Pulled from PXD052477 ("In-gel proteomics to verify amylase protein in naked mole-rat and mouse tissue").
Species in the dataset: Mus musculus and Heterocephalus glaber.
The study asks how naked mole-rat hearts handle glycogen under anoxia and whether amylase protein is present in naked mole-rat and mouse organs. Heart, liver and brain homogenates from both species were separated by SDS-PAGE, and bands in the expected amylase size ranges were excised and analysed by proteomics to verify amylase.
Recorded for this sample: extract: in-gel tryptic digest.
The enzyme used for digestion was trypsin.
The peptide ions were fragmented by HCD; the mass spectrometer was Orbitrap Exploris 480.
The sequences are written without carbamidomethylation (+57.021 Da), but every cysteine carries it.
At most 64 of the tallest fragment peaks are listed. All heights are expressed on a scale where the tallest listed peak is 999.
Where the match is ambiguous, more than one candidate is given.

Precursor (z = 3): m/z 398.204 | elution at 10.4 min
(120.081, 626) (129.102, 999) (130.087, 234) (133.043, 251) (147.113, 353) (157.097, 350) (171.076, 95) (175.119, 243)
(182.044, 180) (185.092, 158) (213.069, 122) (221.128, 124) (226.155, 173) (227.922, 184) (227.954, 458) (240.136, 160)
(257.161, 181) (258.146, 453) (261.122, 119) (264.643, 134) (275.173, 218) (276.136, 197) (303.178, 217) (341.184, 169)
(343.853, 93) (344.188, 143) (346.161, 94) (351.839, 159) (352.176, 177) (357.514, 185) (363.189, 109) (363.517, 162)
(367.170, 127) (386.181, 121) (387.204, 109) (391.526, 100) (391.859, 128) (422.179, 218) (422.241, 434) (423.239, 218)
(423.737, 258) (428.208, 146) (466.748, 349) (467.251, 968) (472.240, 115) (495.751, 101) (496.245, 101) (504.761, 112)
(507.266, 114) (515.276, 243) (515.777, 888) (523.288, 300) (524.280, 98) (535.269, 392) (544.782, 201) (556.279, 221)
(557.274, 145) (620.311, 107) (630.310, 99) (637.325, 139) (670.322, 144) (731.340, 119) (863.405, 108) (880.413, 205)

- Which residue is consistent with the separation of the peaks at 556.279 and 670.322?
  The gap amounts to 114.043; the matching residue is asparagine (N) at residue mass 114.043.

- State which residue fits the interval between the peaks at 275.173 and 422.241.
  A residue mass of 147.068, that of phenylalanine (F), matches the observed gap of 147.068.

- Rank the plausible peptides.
  SPKDQNTFQK
Posterior probability: 0.99

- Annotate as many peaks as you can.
  y1 +K 147.113; y2 +Q 275.173; y3 +F 422.241; y4 +T 523.288; y5 +N 637.325; y7 +DQ 880.413; y8²⁺ +K 504.761; b2 +SP 185.092; b3²⁺ +K 157.097; b4 +D 428.208; b5 +Q 556.279; b6 +N 670.322; b7²⁺ +T 386.181; y1-H2O 129.102; y1-NH3 130.087; y2-H2O 257.161; y2-NH3 258.146; y5-NH3 620.311; y7-NH3 863.405; y8-H2O²⁺ 495.751; y8-NH3²⁺ 496.245; y9-NH3²⁺ 544.782; int(PKD) 341.184; immonium F 120.081